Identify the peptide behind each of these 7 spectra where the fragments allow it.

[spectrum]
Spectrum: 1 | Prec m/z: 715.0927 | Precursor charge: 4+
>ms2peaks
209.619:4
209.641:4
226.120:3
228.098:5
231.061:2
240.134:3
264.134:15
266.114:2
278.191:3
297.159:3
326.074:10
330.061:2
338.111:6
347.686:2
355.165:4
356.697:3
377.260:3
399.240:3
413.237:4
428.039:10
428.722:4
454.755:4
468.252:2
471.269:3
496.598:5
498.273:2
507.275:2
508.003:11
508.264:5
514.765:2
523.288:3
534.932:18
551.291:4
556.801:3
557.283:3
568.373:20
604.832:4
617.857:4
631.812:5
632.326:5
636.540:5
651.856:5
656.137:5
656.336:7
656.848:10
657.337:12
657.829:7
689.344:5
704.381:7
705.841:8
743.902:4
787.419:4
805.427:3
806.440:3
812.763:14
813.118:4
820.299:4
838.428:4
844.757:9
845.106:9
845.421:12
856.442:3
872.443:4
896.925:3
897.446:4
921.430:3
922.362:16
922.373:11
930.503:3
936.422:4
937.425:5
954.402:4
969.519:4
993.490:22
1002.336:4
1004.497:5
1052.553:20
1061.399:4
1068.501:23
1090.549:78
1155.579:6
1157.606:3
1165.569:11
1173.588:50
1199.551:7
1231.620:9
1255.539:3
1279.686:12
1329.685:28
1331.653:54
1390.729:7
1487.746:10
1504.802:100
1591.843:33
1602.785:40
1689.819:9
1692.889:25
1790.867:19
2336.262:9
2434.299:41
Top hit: SGT(+79.97)PPR(+6.02)QGSITSPQANEQSVT(+79.97)PQR(+6.02)R(+6.02)
ID confidence: 30%
Could also be: S(+79.97)GTPPR(+6.02)QGSITSPQANEQSVT(+79.97)PQR(+6.02)R(+6.02) 30%; SGT(+79.97)PPR(+6.02)QGSITSPQANEQS(+79.97)VTPQR(+6.02)R(+6.02) 15%; S(+79.97)GTPPR(+6.02)QGSITSPQANEQS(+79.97)VTPQR(+6.02)R(+6.02) 10%
These differ only in where the modification sits.
Species: Homo sapiens
Annotation, taking the likeliest candidate: 228.098 = b(3)-H3PO4, 297.159 = int PQA, 326.074 = b(3), 356.697 = b(7)-H3PO4++, 428.722 = b(9)-H3PO4++, 468.252 = y(7)++, 534.932 = y(13)+++, 568.373 = y(4), 604.832 = y(10)-H3PO4++, 689.344 = y(11)++, 704.381 = y(12)-H3PO4++, 844.757 = y(22)+++, 845.421 = y(14)++, 856.442 = b(9)-H3PO4, 936.422 = b(9)-H2O, 954.402 = b(9), 969.519 = b(10)-H3PO4, 1157.606 = b(12)-H3PO4, 1279.686 = y(11)-H3PO4, 1504.802 = y(13)-H3PO4, 1591.843 = y(14)-H3PO4, 1602.785 = y(13), 1689.819 = y(14), 1692.889 = y(15)-H3PO4, 1790.867 = y(15), 2434.299 = y(22)-H3PO4

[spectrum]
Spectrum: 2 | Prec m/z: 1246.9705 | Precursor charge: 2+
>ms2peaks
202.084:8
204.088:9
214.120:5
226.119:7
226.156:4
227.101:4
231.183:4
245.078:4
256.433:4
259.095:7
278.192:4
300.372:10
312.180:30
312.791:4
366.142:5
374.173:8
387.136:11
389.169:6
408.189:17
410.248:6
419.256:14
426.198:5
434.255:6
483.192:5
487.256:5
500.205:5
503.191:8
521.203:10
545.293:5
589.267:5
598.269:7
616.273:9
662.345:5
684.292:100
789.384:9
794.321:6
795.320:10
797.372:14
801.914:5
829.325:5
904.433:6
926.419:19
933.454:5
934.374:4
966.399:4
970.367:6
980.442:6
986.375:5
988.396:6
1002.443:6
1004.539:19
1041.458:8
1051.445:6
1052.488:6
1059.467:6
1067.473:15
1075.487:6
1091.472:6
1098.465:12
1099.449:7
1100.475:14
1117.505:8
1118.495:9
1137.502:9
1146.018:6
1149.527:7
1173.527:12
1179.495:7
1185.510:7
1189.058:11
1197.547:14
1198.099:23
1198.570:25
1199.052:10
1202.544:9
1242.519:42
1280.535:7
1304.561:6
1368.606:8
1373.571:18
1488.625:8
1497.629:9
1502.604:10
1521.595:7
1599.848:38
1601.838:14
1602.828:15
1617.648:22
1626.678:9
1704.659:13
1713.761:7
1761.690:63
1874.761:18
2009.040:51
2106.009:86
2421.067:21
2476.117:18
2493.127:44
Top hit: SNSS(+79.97)YLGSDEMGSGDELPC(+57.02)DMR(+6.02)
ID confidence: 35%
Could also be: SNS(+79.97)SYLGSDEMGSGDELPC(+57.02)DMR(+6.02) 35%; S(+79.97)NSSYLGSDEMGSGDELPC(+57.02)DMR(+6.02) 25%
These differ only in where the modification sits.
Species: Homo sapiens
Annotation, taking the likeliest candidate: 202.084 = b(2), 312.180 = y(2), 521.203 = b(5)-H3PO4, 684.292 = y(5), 797.372 = y(6), 926.419 = y(7), 1041.458 = y(8), 1098.465 = y(9), 1185.510 = y(10), 1242.519 = y(11), 1373.571 = y(12), 1502.604 = y(13), 1617.648 = y(14), 1704.659 = y(15), 1761.690 = y(16), 1874.761 = y(17)

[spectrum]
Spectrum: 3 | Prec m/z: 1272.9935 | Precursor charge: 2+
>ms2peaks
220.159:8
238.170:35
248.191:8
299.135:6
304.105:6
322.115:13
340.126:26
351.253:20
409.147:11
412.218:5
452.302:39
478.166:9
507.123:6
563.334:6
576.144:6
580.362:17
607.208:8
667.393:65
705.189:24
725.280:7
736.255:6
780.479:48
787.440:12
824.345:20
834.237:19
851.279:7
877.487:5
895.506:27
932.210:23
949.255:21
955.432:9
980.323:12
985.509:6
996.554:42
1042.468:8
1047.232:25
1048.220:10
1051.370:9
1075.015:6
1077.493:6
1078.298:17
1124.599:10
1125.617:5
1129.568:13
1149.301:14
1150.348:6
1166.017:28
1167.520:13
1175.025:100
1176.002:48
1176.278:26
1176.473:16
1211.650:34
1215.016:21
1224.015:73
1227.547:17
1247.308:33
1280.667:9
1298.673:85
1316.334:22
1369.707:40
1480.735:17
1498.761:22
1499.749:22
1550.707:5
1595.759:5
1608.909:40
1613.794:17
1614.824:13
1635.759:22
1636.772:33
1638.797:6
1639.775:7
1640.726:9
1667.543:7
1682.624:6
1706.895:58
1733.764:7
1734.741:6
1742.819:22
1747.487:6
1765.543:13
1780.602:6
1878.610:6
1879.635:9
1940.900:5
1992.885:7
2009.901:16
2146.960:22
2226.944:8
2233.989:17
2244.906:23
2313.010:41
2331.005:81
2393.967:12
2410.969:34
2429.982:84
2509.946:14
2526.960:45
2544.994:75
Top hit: DSHS(+79.97)S(+79.97)EEDEASSQTDLSQTISK(+4.03)
ID confidence: 95%
Could also be: DS(+79.97)HSS(+79.97)EEDEASSQTDLSQTISK(+4.03) 5%
These differ only in where the modification sits.
Modifications: phosphorylation on S4, phosphorylation on S5 and a SILAC label on K22
Species: Homo sapiens
Annotation, taking the likeliest candidate: 220.159 = y(2)-H2O, 238.170 = y(2), 322.115 = b(3)-H2O, 340.126 = b(3), 351.253 = y(3), 409.147 = b(4)-H3PO4, 452.302 = y(4), 507.123 = b(4), 563.334 = y(5)-NH3, 576.144 = b(5)-H3PO4, 580.362 = y(5), 667.393 = y(6), 705.189 = b(6)-H3PO4, 780.479 = y(7), 834.237 = b(7)-H3PO4, 877.487 = y(8)-H2O, 895.506 = y(8), 932.210 = b(7), 949.255 = b(8)-H3PO4, 996.554 = y(9), 1047.232 = b(8), 1078.298 = b(9)-H3PO4, 1124.599 = y(10), 1176.278 = b(9), 1211.650 = y(11), 1224.015 = precursor-H3PO4++, 1247.308 = b(10), 1280.667 = y(12)-H2O, 1298.673 = y(12), 1316.334 = b(11)-H2O, 1369.707 = y(13), 1480.735 = y(14)-H2O, 1498.761 = y(14), 1595.759 = y(15)-H2O, 1613.794 = y(15), 1667.543 = b(15)-H3PO4, 1742.819 = y(16), 1747.487 = b(15)-H2O, 1765.543 = b(15), 1780.602 = b(16)-H3PO4, 1878.610 = b(16), 1940.900 = y(18)-H3PO4, 2429.982 = y(21), 2544.994 = precursor

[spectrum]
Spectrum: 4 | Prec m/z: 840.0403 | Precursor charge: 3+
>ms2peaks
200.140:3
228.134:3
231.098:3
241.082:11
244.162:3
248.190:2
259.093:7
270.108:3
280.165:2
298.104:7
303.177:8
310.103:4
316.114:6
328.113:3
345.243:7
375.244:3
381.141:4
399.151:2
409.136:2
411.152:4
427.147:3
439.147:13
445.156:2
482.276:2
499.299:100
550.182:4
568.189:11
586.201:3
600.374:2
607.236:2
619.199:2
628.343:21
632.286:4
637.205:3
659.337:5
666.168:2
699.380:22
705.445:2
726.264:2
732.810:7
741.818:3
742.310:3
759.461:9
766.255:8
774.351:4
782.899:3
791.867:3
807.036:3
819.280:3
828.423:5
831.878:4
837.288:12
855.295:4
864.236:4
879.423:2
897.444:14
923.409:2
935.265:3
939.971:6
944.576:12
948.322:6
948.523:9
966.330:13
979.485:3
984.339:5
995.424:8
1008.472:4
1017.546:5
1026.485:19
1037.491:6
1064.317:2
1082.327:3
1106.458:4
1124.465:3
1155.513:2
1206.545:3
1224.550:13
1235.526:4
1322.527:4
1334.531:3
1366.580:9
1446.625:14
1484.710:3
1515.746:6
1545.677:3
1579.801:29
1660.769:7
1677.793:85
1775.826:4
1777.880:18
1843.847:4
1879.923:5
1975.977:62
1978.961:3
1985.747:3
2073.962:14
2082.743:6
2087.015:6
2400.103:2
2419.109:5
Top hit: EGEEPTVYS(+79.97)DEEEPK(+4.03)DESAR(+6.02)K(+4.03)
ID confidence: 55%
Could also be: EGEEPT(+79.97)VYSDEEEPK(+4.03)DESAR(+6.02)K(+4.03) 10%; none of these 35%
These differ only in where the modification sits.
Annotation, taking the likeliest candidate: 298.104 = b(3)-H2O, 316.114 = b(3), 427.147 = b(4)-H2O, 445.156 = b(4), 600.374 = y(5), 939.971 = y(16)-H3PO4++, 944.576 = y(8), 1037.491 = y(17)++, 1515.746 = y(13)-H3PO4, 1777.880 = y(15)-H3PO4, 1975.977 = y(17)-H3PO4, 2073.962 = y(17)

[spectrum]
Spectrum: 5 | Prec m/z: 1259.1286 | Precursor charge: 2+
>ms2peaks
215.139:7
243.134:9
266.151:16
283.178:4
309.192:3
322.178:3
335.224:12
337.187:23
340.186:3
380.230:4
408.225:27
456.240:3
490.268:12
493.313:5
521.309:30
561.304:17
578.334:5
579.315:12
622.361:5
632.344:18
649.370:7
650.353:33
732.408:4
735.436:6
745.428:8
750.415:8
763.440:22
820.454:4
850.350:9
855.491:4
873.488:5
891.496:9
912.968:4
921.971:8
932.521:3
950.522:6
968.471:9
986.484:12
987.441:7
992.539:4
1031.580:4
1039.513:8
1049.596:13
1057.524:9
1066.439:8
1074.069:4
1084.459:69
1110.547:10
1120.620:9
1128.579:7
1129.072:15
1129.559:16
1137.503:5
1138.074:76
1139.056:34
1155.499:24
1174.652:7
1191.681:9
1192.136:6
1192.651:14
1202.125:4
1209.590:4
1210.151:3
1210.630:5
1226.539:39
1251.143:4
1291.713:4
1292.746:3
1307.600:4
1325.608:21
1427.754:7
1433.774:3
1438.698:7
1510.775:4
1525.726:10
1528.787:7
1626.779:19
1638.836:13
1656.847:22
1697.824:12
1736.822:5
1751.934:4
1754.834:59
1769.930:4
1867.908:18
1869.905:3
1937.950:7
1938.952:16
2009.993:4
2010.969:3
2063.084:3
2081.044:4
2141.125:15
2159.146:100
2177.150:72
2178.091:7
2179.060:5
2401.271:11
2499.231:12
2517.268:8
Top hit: ELPPAAAIGATSLVAAPHSSSSS(+79.97)PSK(+4.03)
ID confidence: 25%
Could also be: ELPPAAAIGATSLVAAPHSSS(+79.97)SSPSK(+4.03) 20%; ELPPAAAIGATSLVAAPHSSSS(+79.97)SPSK(+4.03) 15%; ELPPAAAIGATSLVAAPHS(+79.97)SSSSPSK(+4.03) 15%; none of these 25%
These differ only in where the modification sits.
Species: Homo sapiens
Annotation, taking the likeliest candidate: 215.139 = a(2), 243.134 = b(2), 266.151 = int PPA, 322.178 = b(3)-H2O, 335.224 = y(3), 337.187 = int PPAA, 340.186 = b(3), 408.225 = int PPAAA, 490.268 = b(5)-H2O, 521.309 = int PPAAAI, 561.304 = b(6)-H2O, 579.315 = b(6), 622.361 = a(7), 632.344 = b(7)-H2O, 650.353 = b(7), 745.428 = b(8)-H2O, 763.440 = b(8), 820.454 = b(9), 850.350 = y(8), 873.488 = b(10)-H2O, 891.496 = b(10), 986.484 = y(10)-H3PO4, 992.539 = b(11), 1057.524 = y(11)-H3PO4, 1066.439 = y(10)-H2O, 1084.459 = y(10), 1128.579 = y(12)-H3PO4, 1129.072 = y(24)-H2O++, 1129.559 = y(24)-NH3++, 1137.503 = y(11)-H2O, 1138.074 = y(24)++, 1155.499 = y(11), 1174.652 = b(13)-H2O, 1192.651 = b(13), 1210.151 = precursor-H3PO4++, 1226.539 = y(12), 1291.713 = b(14), 1307.600 = y(13)-H2O, 1325.608 = y(13), 1427.754 = y(15)-H3PO4, 1438.698 = y(14), 1525.726 = y(15), 1528.787 = y(16)-H3PO4, 1626.779 = y(16), 1656.847 = y(18)-H3PO4, 1697.824 = y(17), 1736.822 = y(18)-H2O, 1754.834 = y(18), 1769.930 = y(19)-H3PO4, 1867.908 = y(19), 1938.952 = y(20), 2009.993 = y(21), 2081.044 = y(22), 2177.150 = y(24)-H3PO4, 2178.091 = y(23), 2517.268 = precursor

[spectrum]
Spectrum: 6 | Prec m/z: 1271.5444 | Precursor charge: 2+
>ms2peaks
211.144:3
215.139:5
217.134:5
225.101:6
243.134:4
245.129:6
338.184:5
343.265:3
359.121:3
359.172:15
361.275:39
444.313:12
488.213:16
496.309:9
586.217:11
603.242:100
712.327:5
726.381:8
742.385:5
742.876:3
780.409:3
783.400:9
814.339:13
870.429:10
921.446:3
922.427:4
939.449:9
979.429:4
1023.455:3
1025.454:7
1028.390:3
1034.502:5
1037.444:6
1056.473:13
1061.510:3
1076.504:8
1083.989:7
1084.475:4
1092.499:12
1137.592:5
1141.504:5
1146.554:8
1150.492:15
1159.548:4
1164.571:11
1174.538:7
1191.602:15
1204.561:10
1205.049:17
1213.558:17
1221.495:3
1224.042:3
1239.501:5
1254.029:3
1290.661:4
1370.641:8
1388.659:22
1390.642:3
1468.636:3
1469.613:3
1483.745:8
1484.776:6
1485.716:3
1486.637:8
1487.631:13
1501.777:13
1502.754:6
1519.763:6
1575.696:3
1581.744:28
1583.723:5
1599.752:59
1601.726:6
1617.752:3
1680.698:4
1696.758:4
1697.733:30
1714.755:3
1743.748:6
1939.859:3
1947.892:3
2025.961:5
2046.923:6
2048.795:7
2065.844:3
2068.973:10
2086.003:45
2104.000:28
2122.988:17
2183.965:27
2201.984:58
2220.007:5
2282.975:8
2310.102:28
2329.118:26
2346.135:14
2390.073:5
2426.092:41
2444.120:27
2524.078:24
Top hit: EIPFNEDPNPNTHS(+79.97)SGPST(+79.97)PLK(+4.03)
ID confidence: 90%
Could also be: EIPFNEDPNPNTHSS(+79.97)GPST(+79.97)PLK(+4.03) 5%
These differ only in where the modification sits.
Modifications: phosphorylation on S14, phosphorylation on T19 and a SILAC label on K22
Species: Homo sapiens
Annotation, taking the likeliest candidate: 215.139 = a(2), 243.134 = b(2), 343.265 = y(3)-H2O, 359.121 = int NED, 359.172 = int PFN, 361.275 = y(3), 444.313 = y(4)-H3PO4, 603.242 = int PFNED, 712.327 = b(6)-H2O, 726.381 = y(6), 783.400 = y(7), 870.429 = y(8), 922.427 = y(17)-H3PO4++, 939.449 = y(9)-H3PO4, 979.429 = y(18)-H3PO4++, 1037.444 = y(9), 1056.473 = b(9), 1076.504 = y(10)-H3PO4, 1141.504 = y(20)-H2O++, 1150.492 = y(20)++, 1388.659 = y(13)-H3PO4, 1468.636 = y(13)-H2O, 1469.613 = y(13)-NH3, 1486.637 = y(13), 1487.631 = y(13) 13C, 1599.752 = y(15)-H3PO4, 1680.698 = y(15)-NH3, 1697.733 = y(15), 1714.755 = y(16)-H3PO4, 2201.984 = y(20)-H3PO4, 2282.975 = y(20)-NH3

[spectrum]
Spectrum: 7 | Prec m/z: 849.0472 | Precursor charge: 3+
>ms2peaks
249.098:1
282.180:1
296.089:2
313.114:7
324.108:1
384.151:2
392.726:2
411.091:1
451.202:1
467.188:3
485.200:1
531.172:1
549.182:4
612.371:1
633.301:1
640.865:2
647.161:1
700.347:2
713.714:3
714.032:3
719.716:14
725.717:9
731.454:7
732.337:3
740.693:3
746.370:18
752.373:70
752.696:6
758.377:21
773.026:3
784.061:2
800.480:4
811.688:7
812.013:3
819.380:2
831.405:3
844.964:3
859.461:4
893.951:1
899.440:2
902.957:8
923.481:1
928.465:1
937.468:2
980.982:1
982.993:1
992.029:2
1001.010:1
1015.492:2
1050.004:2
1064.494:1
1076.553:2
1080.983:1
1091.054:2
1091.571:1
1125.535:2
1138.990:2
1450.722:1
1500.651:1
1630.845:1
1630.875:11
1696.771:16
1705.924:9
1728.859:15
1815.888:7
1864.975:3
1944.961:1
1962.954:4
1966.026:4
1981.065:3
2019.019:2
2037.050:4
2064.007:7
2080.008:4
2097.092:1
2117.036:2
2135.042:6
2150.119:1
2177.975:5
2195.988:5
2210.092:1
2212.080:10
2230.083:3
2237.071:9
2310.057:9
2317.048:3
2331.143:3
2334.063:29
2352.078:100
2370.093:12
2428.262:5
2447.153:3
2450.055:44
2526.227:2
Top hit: S(+79.97)QDATFSPGSEQAEK(+4.03)S(+79.97)PGPIVSR(+6.02)
ID confidence: 85%
Could also be: none of these 15%
Modifications: phosphorylation on S1, a SILAC label on K15, phosphorylation on S16 and a heavy SILAC label on R23
Species: Homo sapiens
Annotation: 313.114 = b(3)-H3PO4, 384.151 = b(4)-H3PO4, 411.091 = b(3), 485.200 = b(5)-H3PO4, 731.454 = y(7), 800.480 = y(8)-H3PO4, 859.461 = y(17)-H3PO4++, 899.440 = y(17)-H2O++, 1076.553 = y(21)-H3PO4++, 1125.535 = y(21)++, 1630.875 = y(16)-H3PO4, 1728.859 = y(16), 1815.888 = y(17), 1864.975 = y(18)-H3PO4, 1944.961 = y(18)-H2O, 1962.954 = y(18), 1966.026 = y(19)-H3PO4, 2037.050 = y(20)-H3PO4, 2064.007 = y(19), 2117.036 = y(20)-H2O, 2135.042 = y(20)

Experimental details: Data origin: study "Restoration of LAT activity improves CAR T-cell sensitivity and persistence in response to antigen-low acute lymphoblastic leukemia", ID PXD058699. Taxonomy: Homo sapiens. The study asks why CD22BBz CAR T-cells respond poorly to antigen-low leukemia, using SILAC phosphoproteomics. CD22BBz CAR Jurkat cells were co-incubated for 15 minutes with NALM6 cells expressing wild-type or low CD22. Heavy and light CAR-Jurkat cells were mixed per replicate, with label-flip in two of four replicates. Protease for the digest: trypsin. Data acquired on Q Exactive HF-X. The software merged each recognised isotope cluster into one peak at charge 1.